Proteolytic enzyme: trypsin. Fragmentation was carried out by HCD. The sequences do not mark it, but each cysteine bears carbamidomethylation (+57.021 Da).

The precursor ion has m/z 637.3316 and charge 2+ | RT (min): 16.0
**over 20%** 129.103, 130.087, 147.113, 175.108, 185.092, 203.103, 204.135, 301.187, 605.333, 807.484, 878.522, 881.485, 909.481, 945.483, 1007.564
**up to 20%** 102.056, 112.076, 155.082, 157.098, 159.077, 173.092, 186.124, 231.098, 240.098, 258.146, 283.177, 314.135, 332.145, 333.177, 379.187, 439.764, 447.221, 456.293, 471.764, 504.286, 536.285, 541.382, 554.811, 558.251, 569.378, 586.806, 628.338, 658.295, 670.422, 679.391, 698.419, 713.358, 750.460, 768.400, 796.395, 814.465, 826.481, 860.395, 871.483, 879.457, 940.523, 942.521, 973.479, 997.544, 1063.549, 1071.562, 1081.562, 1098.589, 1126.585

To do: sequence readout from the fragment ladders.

The 2+ precursor at m/z 637.3316 corresponds to a neutral mass of 1272.649 Da.

y series, C-terminal end first, starting from the mass of water plus a proton (19.018):
y1 147.113: +128.095 = K
y2 204.135: +57.022 = G
y3 301.187: +97.052 = P
y 814.465: +513.278 = residues left unassigned
y 871.483: +57.018 = G
y 942.521: +71.038 = A
y 1071.562: +129.041 = E
Last y ion to whole peptide (MH+): 202.09 = a gap that may be A + M, or T + T (this step gives no order)

b ladder as read from the N-terminus, with a proton (1.007) as the base:
b2 203.103: +202.096 = a gap that may be A + M, or T + T (this step gives no order)
b3 332.145: +129.042 = E
b 713.358: +381.213 = residues left unassigned
b 860.395: +147.037 = M(+15.99)
b 973.479: +113.084 = L/I
What remains between the final b ion and the whole peptide (MH+, less water)? 282.17 = residues left unassigned

From b 713.358, y 814.465 and the neutral mass: 253.16 = a gap that may be P + R (this step gives no order)

That gives {202.096}EAG{253.16}M(ox)LPGK; these steps do not settle the rest. Mass does not tell L from I, so L stands for either.

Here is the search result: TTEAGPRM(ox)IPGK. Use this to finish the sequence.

- TT: calculated 202.095, observed 202.096
- PR: calculated 253.154, observed 253.16
The whole peptide comes to 1272.650 Da, against 1272.649 measured.

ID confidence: 0.99
Peak annotations: 301.187 y(3) | 130.087 y(1)-NH3 | 129.103 y(1)-H2O | 147.113 y(1) | 204.135 y(2) | 945.483 a(9) | 878.522 y(9)-CH4SO | 909.481 b(9)-CH4SO | 185.092 b(2)-H2O | 1007.564 y(10)-CH4SO | 175.108 a(2) | 203.103 b(2) | 807.484 y(8)-CH4SO | 605.333 precursor-CH4SO++ | 973.479 b(9) | 314.135 b(3)-H2O | 860.395 b(8) | 796.395 b(8)-CH4SO | 102.056 Imm-E | 871.483 y(8) | 942.521 y(9) | 186.124 y(2)-H2O | 283.177 y(3)-H2O | 1071.562 y(10) | 750.460 y(7)-CH4SO | 471.764 y(9)++ | 713.358 b(7) | 536.285 y(10)++ | 231.098 int(TE) | 155.082 int(GP) | 1063.549 b(11)-CH4SO | 332.145 b(3) | 504.286 y(10)-CH4SO++ | 814.465 y(7) | 554.811 y(11)-CH4SO++ | 586.806 y(11)++ | 439.764 y(9)-CH4SO++